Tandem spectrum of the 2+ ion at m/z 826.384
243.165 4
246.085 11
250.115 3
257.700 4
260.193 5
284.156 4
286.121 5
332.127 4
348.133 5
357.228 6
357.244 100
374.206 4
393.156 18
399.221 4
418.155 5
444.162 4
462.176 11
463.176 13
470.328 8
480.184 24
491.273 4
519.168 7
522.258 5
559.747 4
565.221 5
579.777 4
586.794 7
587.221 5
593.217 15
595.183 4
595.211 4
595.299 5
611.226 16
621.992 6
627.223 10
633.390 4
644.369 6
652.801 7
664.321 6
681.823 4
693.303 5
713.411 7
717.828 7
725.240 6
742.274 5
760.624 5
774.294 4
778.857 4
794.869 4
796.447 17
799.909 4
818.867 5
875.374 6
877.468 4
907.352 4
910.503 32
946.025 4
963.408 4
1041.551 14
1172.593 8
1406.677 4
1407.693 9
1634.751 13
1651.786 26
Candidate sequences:
#1 [Carbamidomethyl]-GMFSMMNYYLPLK, 0.70
Fragment ions: {"260.193": "y2", "357.244": "y3", "470.328": "y4", "633.390": "y5", "796.447": "y6", "910.503": "y7", "1041.551": "y8", "1172.593": "y9", "586.794": "y9++", "1406.677": "y11", "246.085": "b2", "393.156": "b3", "480.184": "b4", "611.226": "b5", "742.274": "b6", "243.165": "y2-NH3", "462.176": "b4-H2O", "593.217": "b5-H2O", "374.206": "int. YLP"}

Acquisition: Protease: trypsin.